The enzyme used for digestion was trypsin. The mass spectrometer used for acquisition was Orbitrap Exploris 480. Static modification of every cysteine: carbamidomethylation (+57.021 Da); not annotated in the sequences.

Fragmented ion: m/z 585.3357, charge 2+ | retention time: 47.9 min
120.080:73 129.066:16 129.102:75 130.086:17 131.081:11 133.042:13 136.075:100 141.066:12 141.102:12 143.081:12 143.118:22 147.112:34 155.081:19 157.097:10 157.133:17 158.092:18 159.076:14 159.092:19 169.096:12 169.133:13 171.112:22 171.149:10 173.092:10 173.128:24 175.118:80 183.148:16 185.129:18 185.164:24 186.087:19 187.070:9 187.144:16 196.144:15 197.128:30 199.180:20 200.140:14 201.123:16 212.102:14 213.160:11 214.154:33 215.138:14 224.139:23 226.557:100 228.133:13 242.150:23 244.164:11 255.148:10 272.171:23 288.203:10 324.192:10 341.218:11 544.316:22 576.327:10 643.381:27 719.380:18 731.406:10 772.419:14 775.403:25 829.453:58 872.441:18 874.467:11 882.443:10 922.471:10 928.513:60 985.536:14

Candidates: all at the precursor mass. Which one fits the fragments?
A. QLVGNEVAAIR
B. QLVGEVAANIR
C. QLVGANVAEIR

B
Per candidate, the matched b and y ions number 7 for A, 9 for B and 7 for C.

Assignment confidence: 99%
Peaks accounted for:
158.092,y1-NH3
175.118,y1
214.154,a2
224.139,b2-H2O
242.150,b2
288.203,y2
324.192,b3-NH3
341.218,b3
544.316,y5
576.327,parent-H2O^2
643.381,y6
772.419,y7
829.453,y8
928.513,y9